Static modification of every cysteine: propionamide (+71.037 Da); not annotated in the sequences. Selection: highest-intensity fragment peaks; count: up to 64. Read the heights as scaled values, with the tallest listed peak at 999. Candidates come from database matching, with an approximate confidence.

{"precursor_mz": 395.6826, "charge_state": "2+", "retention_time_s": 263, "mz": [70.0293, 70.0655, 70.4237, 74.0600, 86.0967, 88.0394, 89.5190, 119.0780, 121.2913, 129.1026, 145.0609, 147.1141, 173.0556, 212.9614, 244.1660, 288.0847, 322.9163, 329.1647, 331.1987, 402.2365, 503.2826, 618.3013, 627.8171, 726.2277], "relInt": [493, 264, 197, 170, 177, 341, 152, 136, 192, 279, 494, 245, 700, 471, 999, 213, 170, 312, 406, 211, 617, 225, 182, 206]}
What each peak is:
147.1141,y1
503.2826,y4
618.3013,y5
173.0556,b2
288.0847,b3
129.1026,y1-H2O
145.0609,a2
86.0967,Imm-L/I
88.0394,Imm-D
Best match: GDDLDQK
How sure: 80%
Observed mass: 789.351 Da

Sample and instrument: The biological material was derived from Bos taurus. The sample: strain: German Holstein; material: kidney cortex and medulla; medium: total mixed ration, 15% crude protein. The digestion used trypsin. The instrument in this experiment was Q Exactive HF.